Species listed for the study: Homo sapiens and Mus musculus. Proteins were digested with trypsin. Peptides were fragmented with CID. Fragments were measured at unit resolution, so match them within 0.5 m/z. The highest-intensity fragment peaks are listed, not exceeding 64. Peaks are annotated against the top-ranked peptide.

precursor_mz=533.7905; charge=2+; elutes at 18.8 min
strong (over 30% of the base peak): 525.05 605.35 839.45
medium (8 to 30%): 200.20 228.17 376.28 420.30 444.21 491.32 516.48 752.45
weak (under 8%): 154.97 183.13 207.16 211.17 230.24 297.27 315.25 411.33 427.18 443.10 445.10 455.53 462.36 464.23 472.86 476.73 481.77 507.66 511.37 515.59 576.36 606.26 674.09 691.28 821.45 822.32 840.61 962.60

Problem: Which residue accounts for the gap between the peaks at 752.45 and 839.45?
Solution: Measured gap 87.00 versus residue mass 87.03: a match to serine (S).

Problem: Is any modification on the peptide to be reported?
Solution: Yes, it bears a TMT 6/10/11-plex tag on K7.

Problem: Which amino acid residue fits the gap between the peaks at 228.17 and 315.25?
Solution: Between the peaks lies a gap of 87.08, matching serine (S), for which the residue mass is 87.03.

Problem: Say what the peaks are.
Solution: 376.28 is y1 +K[TMT6plex], 491.32 is y2 +D, 605.35 is y3 +N, 752.45 is y4 +F, 839.45 is y5 +S, 420.30 is y5 2+, 476.73 is y6 2+ +I, 228.17 is b2 +NI, 315.25 is b3 +S, 576.36 is b5 +FN, 691.28 is b6 +D, 821.45 is y5-H2O, 211.17 is b2-NH3, 297.27 is b3-H2O, 444.21 is b4-H2O, 200.20 is a2, 525.05 is precursor-H2O 2+, 445.10 is b4-H2O isotope, 606.26 is y3 isotope, 840.61 is y5 isotope

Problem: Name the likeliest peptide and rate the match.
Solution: NISFNDK[TMT6plex], probability 99%

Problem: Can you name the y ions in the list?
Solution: y1, y2, y3, y4, y5 and y6.

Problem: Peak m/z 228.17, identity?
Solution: The annotation at m/z 228.17 is b2, which stands for the first 2 residues (NI), charge 1+.

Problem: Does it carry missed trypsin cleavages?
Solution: Missed cleavages: none.